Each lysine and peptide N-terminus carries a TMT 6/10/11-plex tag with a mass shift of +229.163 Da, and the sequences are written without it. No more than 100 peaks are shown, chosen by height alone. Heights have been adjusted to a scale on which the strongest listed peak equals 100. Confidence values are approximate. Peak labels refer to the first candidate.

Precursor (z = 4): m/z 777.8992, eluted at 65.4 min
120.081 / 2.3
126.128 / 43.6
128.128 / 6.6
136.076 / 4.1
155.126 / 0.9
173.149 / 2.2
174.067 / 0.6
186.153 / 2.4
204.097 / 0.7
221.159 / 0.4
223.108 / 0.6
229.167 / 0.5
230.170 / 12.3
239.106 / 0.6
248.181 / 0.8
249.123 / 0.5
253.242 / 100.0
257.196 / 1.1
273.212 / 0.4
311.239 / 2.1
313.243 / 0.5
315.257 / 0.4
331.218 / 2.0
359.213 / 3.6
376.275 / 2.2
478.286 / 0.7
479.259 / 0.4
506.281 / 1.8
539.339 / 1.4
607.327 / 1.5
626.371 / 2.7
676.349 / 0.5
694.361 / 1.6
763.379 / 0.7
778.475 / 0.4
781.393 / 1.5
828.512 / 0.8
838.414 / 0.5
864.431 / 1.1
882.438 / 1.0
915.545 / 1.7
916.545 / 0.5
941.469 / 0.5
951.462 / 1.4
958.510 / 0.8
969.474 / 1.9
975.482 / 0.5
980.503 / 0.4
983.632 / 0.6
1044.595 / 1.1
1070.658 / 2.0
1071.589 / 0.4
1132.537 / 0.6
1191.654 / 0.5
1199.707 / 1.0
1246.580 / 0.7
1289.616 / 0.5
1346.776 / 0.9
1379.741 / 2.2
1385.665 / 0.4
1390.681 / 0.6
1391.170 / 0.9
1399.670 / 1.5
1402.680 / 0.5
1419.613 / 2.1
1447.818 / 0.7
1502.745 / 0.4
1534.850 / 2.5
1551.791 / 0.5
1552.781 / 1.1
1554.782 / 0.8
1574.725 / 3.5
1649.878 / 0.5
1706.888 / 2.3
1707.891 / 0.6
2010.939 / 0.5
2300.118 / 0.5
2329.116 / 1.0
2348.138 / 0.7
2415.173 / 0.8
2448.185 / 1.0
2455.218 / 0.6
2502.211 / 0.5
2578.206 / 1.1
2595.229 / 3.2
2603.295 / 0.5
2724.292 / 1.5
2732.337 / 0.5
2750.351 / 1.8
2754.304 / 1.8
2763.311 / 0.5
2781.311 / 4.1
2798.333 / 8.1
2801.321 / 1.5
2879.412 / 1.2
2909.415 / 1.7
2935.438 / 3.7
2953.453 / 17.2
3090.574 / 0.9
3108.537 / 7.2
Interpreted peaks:
* 120.08 = immonium F
* 126.13 = reporter
* 128.13 = reporter
* 136.08 = immonium Y
* 230.17 = cleaved tag
* 331.22 = a1
* 359.21 = b1
* 376.28 = y1
* 478.29 = a2
* 506.28 = b2
* 539.34 = y2
* 607.33 = b3
* 626.37 = y3
* 676.35 = b4-H2O
* 694.36 = b4
* 763.38 = b5-H2O
* 781.39 = b5
* 864.43 = b6-H2O
* 882.44 = b6
* 951.46 = b7-H2O
* 969.47 = b7
* 980.50 = y13-NH3++
* 983.63 = y4
* 1070.66 = y5
* 1132.54 = b8
* 1199.71 = y6
* 1246.58 = b9
* 1346.78 = y7
* 1402.68 = b10
* 1447.82 = y8
* 1534.85 = y9
* 1554.78 = precursor++
* 1574.73 = b12
* 1649.88 = y10
* 1706.89 = y11
* 1707.89 = y11 isotope
* 2603.30 = y19
* 2732.34 = y20-H2O
* 2750.35 = y20
Match: Q[Deamidated]FTSSTSYNRGDSTFESKSYK
How sure: confident, 99%
Modified residues: deamidation on Q1; Elemental formula: C128[13C]12H213N30[15N]3O46; Theoretical neutral mass: 3107.5656 Da; Matched intensity: 37%; From protein: Fibrinogen alpha chain (FGA, P02671); Location: 582-602

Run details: The sample is from Homo sapiens. Experimental condition: material: colon tissue (tumor and matched normal adjacent tissue); clinical group: colorectal cancer patient; extract: MHC class I immunoprecipitation (W6/32); tmt channels: normal adjacent tissue (126) and tumor (127N). The peptides result from digestion with trypsin. The experiment used Orbitrap Exploris 480 as its mass spectrometer.